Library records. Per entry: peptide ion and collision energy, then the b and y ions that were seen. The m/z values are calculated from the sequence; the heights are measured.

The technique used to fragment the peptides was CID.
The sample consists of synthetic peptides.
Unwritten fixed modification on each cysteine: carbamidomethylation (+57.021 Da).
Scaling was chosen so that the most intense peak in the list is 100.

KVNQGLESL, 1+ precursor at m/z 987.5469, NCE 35
342.214 6 b3
461.261 1 y4
470.272 9 b4
518.282 2 y5
527.294 8 b5
640.378 40 b6
646.341 13 y6
760.384 24 y7
769.420 100 b7
856.452 63 b8
859.452 9 y8

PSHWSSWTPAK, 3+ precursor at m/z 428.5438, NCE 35
147.113 3 y1
254.619 7 b4(2+)
298.135 15 b5(2+)
301.668 3 y5(2+)
315.203 14 y3
322.151 6 b3
341.651 5 b6(2+)
345.184 2 y6(2+)
416.250 100 y4
481.740 5 y8(2+)
485.214 3 b8(2+)
508.230 2 b4
533.741 2 b9(2+)
550.270 1 y9(2+)
569.259 11 b10(2+)
593.786 8 y10(2+)
595.262 2 b5
602.330 10 y5
682.294 2 b6
689.362 14 y6
776.394 5 y7
868.374 1 b7

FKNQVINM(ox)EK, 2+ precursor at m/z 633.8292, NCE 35
276.171 22 b2
390.214 8 b3
423.191 6 y3
496.255 1 b8(2+)
518.272 6 b4
537.234 30 y4
560.776 16 b9(2+)
617.341 18 b5
650.318 35 y5
730.425 17 b6
749.386 23 y6
844.468 5 b7
877.445 17 y7
991.488 100 y8
1120.546 8 b9

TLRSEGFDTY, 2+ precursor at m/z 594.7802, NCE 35
182.081 9 y1
215.139 2 b2
283.129 19 y2
371.240 9 b3
396.206 1 b7(2+)
398.156 8 y3
453.719 7 b8(2+)
458.272 3 b4
504.243 100 b9(2+)
545.224 2 y4
587.315 13 b5
644.336 5 b6
731.288 2 y6
791.405 40 b7
818.320 7 y7
906.432 36 b8
974.421 11 y8
1007.479 34 b9

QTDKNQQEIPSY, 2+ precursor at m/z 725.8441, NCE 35
269.113 6 y2
345.140 2 b3
366.166 87 y3
479.250 8 y4
486.723 2 b8(2+)
543.265 4 b9(2+)
591.791 2 b10(2+)
608.293 1 y5
611.291 2 y10(2+)
635.307 7 b11(2+)
843.396 3 b7
972.438 7 b8
1085.522 100 b9
1106.548 2 y9

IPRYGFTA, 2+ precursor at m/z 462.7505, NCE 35
191.103 23 y2
211.144 4 b2
338.171 3 y3
367.245 10 b3
395.193 14 y4
406.208 100 y7(2+)
418.227 55 b7(2+)
530.309 4 b4
558.256 6 y5
587.330 7 b5
714.357 14 y6
734.398 52 b6
811.410 49 y7
835.446 12 b7

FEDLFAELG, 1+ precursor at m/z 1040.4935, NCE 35
505.229 1 b4
536.271 1 y5
652.298 7 b5
723.335 9 b6
852.377 39 b7
965.461 100 b8

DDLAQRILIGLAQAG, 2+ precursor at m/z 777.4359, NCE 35
275.135 3 y3
346.172 12 y4
415.182 1 b4
459.256 2 y5
516.278 36 y6
548.311 4 b10(2+)
570.348 1 y11(2+)
604.854 9 b11(2+)
605.867 5 y12(2+)
629.362 21 y7
640.372 7 b12(2+)
662.409 1 y13(2+)
699.342 3 b6
704.401 23 b13(2+)
739.920 47 b14(2+)
742.446 8 y8
812.426 10 b7
855.530 2 y9
925.510 31 b8
1011.631 2 y10
1038.594 100 b9
1095.616 7 b10
1139.690 2 y11
1208.700 45 b11
1210.727 2 y12
1279.737 14 b12

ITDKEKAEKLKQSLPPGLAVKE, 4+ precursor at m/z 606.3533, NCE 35
276.155 2 y2
357.213 2 y7(2+)
358.203 1 b6(2+)
375.224 1 y3
405.740 81 y8(2+)
446.261 3 y4
458.261 1 b4
500.619 2 b13(3+)
522.290 1 b9(2+)
538.314 77 b14(3+)
559.345 1 y5
569.827 3 y11(2+)
570.665 52 b15(3+)
587.304 1 b5
612.703 2 y17(3+)
616.366 5 y6
622.023 3 b17(3+)
642.880 3 b11(2+)
683.397 19 b19(3+)
698.416 4 y19(3+)
706.909 2 b12(2+)
713.419 26 y7
715.398 4 b6
716.419 17 b20(3+)
736.758 8 y20(3+)
750.425 7 b13(2+)
754.464 1 y14(2+)
759.118 8 b21(3+)
770.441 8 y21(3+)
806.967 100 b14(2+)
810.472 29 y8
855.493 2 b15(2+)
932.531 1 b17(2+)
1024.591 4 b19(2+)
1074.125 4 b20(2+)

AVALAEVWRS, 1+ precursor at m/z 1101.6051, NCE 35
355.234 3 b4
426.271 5 b5
448.230 6 y3
547.299 42 y4
555.314 26 b6
654.382 15 b7
676.341 4 y5
747.378 6 y6
840.461 15 b8
860.462 8 y7
931.500 7 y8
996.562 100 b9
1030.568 3 y9

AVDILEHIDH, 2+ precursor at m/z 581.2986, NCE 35
171.113 5 b2
271.104 11 y2
286.140 44 b3
325.648 1 y5(2+)
382.190 13 y6(2+)
384.188 14 y3
399.224 21 b4
438.732 24 y7(2+)
496.246 84 y8(2+)
503.764 3 b9(2+)
512.308 15 b5
521.247 46 y4
545.780 15 y9(2+)
641.350 9 b6
650.289 69 y5
763.373 100 y6
778.409 13 b7
876.457 23 y7
891.493 16 b8
991.484 66 y8
1006.520 52 b9

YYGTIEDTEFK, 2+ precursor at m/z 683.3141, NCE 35
294.181 7 y2
327.134 17 b2
384.155 4 b3
423.224 3 y3
441.216 3 y7(2+)
485.203 7 b4
524.271 7 y4
598.287 8 b5
601.782 5 y10(2+)
639.298 10 y5
727.330 2 b6
768.341 36 y6
842.357 6 b7
881.425 28 y7
943.404 2 b8
982.473 10 y8
1039.494 100 y9
1072.447 5 b9
1202.558 4 y10
1219.515 3 b10